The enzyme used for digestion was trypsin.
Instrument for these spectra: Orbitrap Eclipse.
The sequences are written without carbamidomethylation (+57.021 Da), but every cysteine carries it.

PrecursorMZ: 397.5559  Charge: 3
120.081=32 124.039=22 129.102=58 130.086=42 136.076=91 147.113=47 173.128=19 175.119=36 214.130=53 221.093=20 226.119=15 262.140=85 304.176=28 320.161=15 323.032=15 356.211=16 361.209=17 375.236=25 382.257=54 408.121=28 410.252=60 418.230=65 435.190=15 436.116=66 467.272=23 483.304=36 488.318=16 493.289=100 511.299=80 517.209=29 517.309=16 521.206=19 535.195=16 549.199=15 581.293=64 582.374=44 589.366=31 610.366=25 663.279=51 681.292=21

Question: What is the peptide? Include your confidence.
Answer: RGPVTVYGVDK
Est. probability: 99%

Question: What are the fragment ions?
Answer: 129.10 y1-H2O | 130.09 y1-NH3 | 136.08 imm. Y | 147.11 y1 | 214.13 b2 | 221.09 internal YG | 262.14 y2 | 320.16 internal VYG | 361.21 y3 | 382.26 a4 | 410.25 b4 | 418.23 y4 | 435.19 internal YGVD | 483.30 a5 | 493.29 b5-H2O | 511.30 b5 | 581.29 y5 | 582.37 a6 | 610.37 b6

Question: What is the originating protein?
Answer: 2,3,4,5-tetrahydropyridine-2,6-dicarboxylate N-succinyltransferase (dapD, P9WP21), residues 137 to 147.

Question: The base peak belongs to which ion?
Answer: You are looking at b5-H2O at m/z 493.289, which corresponds to the first 5 residues (RGPVT), charge 1+ after loss of water.